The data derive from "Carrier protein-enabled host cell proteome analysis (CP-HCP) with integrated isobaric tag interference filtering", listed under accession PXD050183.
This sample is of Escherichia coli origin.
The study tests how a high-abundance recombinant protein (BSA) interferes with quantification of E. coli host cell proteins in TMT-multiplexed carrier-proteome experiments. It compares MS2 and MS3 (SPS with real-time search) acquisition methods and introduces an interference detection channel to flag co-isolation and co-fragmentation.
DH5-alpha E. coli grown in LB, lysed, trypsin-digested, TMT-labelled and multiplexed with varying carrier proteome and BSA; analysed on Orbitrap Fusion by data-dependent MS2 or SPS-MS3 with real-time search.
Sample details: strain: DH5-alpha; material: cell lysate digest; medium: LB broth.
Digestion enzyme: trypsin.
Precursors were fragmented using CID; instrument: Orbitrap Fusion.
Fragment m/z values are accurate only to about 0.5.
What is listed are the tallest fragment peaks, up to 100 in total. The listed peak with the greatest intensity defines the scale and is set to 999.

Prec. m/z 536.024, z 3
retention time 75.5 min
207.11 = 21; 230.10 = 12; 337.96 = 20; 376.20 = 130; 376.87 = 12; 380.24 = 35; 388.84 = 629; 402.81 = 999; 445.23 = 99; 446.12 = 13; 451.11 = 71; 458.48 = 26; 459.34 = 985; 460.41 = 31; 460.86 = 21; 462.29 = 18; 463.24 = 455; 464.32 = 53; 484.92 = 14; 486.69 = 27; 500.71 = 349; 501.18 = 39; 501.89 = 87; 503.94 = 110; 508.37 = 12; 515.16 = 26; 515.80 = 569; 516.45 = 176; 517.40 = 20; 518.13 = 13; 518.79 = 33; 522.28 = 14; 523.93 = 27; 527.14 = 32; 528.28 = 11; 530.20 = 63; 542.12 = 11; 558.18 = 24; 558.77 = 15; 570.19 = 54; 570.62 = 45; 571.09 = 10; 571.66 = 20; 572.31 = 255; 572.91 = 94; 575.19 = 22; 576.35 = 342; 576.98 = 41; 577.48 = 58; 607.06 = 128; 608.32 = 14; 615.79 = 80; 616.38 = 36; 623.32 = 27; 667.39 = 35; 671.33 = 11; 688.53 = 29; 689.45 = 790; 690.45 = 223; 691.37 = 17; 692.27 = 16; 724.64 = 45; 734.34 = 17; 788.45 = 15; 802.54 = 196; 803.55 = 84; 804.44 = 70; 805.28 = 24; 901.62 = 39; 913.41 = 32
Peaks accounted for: y1 at 376.20 | y2 at 463.24 | y3 at 576.35 | y4 at 689.45 | y5 at 802.54 | y7(2+) at 518.79 | b4 at 667.39 | b5(2+) at 402.81 | b6(2+) at 459.34 | b7(2+) at 515.80 | b8(2+) at 572.31 | b9(2+) at 615.79 | y2-H2O at 445.23 | b9-H2O(2+) at 607.06 | y2-H2O iso1 at 446.12 | y2 iso1 at 464.32 | y4 iso1 at 690.45 | y5 iso1 at 803.55
Assignment: [TMT6plex]-LINPHIILSK[TMT6plex] (confident)
Modifications: a TMT 6/10/11-plex tag on the N-terminus and a TMT 6/10/11-plex tag on K10
Formula: C70[13C]8H134N16[15N]2O17
Monoisotopic mass: 1605.0383 Da
Explained intensity: 67%
Bond coverage: 7 of 9
Taxon: Escherichia coli
Precursor neutral mass: 1605.050 Da
Peptide ends: one end was not made by the enzyme
Residues whose order the peaks leave open: L1-N3